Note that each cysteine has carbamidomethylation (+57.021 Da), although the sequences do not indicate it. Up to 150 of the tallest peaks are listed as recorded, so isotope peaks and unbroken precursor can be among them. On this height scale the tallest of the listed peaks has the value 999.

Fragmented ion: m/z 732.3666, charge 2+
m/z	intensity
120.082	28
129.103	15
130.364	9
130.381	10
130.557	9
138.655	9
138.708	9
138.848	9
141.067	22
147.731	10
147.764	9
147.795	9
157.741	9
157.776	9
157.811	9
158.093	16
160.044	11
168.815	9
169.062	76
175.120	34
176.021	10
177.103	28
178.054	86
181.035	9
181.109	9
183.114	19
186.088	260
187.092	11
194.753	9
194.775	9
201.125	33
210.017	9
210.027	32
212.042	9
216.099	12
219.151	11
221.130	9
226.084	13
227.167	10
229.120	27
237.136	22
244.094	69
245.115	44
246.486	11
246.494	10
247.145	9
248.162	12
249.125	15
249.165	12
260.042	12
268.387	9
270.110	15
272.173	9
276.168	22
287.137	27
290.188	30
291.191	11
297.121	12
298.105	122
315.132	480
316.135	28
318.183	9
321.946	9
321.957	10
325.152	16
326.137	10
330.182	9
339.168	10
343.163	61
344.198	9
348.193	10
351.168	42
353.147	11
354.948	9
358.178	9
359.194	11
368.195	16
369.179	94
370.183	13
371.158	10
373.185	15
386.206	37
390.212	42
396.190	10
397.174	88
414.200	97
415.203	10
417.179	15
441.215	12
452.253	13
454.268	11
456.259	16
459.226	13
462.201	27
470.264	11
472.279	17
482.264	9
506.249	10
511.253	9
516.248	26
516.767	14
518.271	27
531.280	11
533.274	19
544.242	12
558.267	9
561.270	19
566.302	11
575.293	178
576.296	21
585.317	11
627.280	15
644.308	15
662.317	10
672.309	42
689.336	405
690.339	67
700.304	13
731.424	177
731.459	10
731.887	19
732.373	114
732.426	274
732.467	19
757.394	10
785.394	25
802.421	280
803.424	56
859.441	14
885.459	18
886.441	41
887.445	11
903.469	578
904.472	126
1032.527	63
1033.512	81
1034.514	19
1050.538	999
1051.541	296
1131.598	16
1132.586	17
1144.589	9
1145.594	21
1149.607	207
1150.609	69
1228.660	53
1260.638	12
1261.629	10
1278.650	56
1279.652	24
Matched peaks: 175.12 y1 +R; 276.17 y2 +T; 390.21 y3 +N; 518.27 y4 +Q; 575.29 y5 +G; 689.34 y6 +N; 802.42 y7 +L; 903.47 y8 +T; 1050.54 y9 +F; 1149.61 y10 +V; 1278.65 y11 +E; 186.09 b2 +AN; 315.13 b3 +E; 414.20 b4 +V; 561.27 b5 +F; 662.32 b6 +T; 373.19 y3-NH3; 558.27 y5-NH3; 672.31 y6-NH3; 785.39 y7-NH3; 885.46 y8-H2O; 886.44 y8-NH3; 1032.53 y9-H2O; 1033.51 y9-NH3; 516.77 y9-H2O++; 1131.60 y10-H2O; 1132.59 y10-NH3; 566.30 y10-H2O++; 1260.64 y11-H2O; 169.06 b2-NH3; 297.12 b3-H2O; 298.11 b3-NH3; 396.19 b4-H2O; 397.17 b4-NH3; 544.24 b5-NH3; 644.31 b6-H2O; 757.39 b7-H2O; 158.09 a2; 287.14 a3; 386.21 a4; 533.27 a5; 732.37 parent++; 201.13 internal-EV-CO; 216.10 internal-NT; 219.15 internal-VF-CO; 221.13 internal-FT-CO; 226.08 internal-NE-H2O; 229.12 internal-EV; 244.09 internal-NE; 247.15 internal-VF; 249.13 internal-FT; 325.15 internal-NEV-H2O; 330.18 internal-VFT-H2O; 343.16 internal-NEV; 348.19 internal-VFT; 120.08 imm. F; 187.09 b2 isotope; 316.14 b3 isotope; 415.20 b4 isotope; 576.30 y5 isotope; 690.34 y6 isotope; 803.42 y7 isotope; 887.45 y8-NH3 isotope; 904.47 y8 isotope; 1034.51 y9-NH3 isotope; 1051.54 y9 isotope; 1150.61 y10 isotope; 1279.65 y11 isotope
Proposed sequence: ANEVFTLNGQNTR 0.99
Modifications: none
Precursor error: +1.5 ppm
Matched intensity: 77%
Cleavages seen: 11 of 12
Species: Kuenenia stuttgartiensis

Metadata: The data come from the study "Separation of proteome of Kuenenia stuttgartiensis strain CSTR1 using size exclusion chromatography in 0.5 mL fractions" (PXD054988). Sample source (organism): Candidatus Kuenenia stuttgartensis. Sample details: run type: fraction series; strain: CSTR1; material: cell extract; extract: size exclusion fraction F4 (0.5 mL); fraction: F4. Proteolysis was carried out with trypsin. Spectra were recorded on Orbitrap Fusion using HCD fragmentation.